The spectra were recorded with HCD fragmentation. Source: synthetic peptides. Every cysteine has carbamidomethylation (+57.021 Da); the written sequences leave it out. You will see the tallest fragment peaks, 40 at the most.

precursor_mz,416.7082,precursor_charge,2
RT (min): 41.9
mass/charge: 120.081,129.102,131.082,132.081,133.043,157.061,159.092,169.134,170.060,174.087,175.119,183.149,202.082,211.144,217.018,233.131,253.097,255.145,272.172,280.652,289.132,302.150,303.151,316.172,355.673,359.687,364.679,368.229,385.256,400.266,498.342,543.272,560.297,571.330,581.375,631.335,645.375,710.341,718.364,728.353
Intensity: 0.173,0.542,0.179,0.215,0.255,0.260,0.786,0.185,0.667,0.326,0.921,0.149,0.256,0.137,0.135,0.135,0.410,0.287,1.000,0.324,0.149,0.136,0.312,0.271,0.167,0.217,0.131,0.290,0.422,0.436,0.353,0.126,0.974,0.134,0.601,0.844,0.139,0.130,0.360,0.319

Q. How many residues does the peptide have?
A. 7 residues in total.

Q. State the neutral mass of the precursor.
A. Subtract 1.00728 from the m/z and multiply the result by 2: 831.402 Da.

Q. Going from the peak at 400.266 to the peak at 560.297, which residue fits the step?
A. A gap of 160.031 fits cysteine (C) with carbamidomethylation, residue mass 160.031.

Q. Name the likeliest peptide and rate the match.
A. NSACKPR [99%]

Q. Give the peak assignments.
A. imm. C(cam) (133.043), a2 (174.087), y1 (175.119), b2 (202.082), y2-NH3 (255.145), y2 (272.172), y4^2 (280.652), int CK (289.132), y5^2 (316.172), y6^2 (359.687), y3 (400.266), y4-NH3 (543.272), y4 (560.297), y5 (631.335), y6 (718.364)

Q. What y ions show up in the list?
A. y1, y2, y3, y4, y5 and y6.

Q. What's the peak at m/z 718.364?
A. m/z 718.364: y6, the last 6 residues (SACKPR), charge 1+.

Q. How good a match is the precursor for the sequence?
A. Theoretical m/z = 416.7083, thus error = -0.3 ppm.